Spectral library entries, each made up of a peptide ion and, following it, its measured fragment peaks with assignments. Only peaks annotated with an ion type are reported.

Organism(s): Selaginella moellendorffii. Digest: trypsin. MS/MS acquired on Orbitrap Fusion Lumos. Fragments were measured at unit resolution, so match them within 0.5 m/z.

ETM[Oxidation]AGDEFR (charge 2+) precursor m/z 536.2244
322.31 | 6% y2+
360.22 | 10% b3-H2O+
361.20 | 2% b3-H2O+ isotope
431.28 | 9% b4-H2O+
432.35 | 2% b4-H2O+ isotope
451.36 | 6% y3+
452.37 | 2% y3+ isotope
488.35 | 5% b5-H2O+
527.20 | 100% parent-H2O++
566.41 | 7% y4+
567.46 | 2% y4+ isotope
603.38 | 5% b6-H2O+
604.32 | 3% b6-H2O+ isotope
623.45 | 22% y5+
624.43 | 7% y5+ isotope
694.47 | 16% y6+
695.58 | 6% y6+ isotope
732.43 | 6% b7-H2O+
733.40 | 2% b7-H2O+ isotope
841.53 | 3% y7+
879.52 | 4% b8-H2O+
880.52 | 2% b8-H2O+ isotope
Certainty: almost certain